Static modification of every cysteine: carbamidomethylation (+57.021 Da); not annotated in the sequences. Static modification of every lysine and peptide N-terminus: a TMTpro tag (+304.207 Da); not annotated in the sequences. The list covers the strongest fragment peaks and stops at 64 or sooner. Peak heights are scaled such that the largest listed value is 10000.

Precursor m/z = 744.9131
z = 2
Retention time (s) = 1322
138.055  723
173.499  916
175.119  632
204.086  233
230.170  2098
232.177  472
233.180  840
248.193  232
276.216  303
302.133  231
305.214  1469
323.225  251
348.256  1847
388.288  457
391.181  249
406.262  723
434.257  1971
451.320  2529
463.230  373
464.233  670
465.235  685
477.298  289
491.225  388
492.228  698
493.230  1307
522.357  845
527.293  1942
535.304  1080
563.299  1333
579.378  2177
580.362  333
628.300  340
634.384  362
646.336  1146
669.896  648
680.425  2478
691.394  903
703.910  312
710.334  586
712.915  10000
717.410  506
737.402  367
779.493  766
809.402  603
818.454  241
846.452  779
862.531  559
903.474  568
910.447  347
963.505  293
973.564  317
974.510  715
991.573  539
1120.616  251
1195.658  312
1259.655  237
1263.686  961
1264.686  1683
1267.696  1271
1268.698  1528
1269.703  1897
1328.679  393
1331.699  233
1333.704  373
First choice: EEM[+15.9949]VTGAK (0.99)
Calculated monoisotopic mass: 1487.8151 Da | Error: -2.3 ppm | Cleavages seen: 7 of 7 | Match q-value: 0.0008 | From protein: E3 ubiquitin-protein ligase synoviolin (Syvn1, A6HZC0) | Protein positions: 323-330 | Precursor neutral mass: 1487.812 Da
Explained peaks: tag ion 305.214 | a1 406.262 | b1 434.257 | y1 451.320 | y2 522.357 | a2 535.304 | b2 563.299 | y3 579.378 | b3-CH4SO 646.336 | y4 680.425 | b3 710.334 | p-CH4SO 2+ 712.915 | y5 779.493 | b4 809.402 | b5-CH4SO 846.452 | y6-CH4SO 862.531 | b6-CH4SO 903.474 | b5 910.447 | b7-CH4SO 974.510 | y7-CH4SO 991.573

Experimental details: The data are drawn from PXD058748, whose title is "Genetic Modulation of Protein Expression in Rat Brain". Species sampled: Rattus norvegicus. Sample conditions: material: whole brain. Digestion of the proteins employed trypsin. Spectra from Orbitrap Fusion, fragmentation method HCD.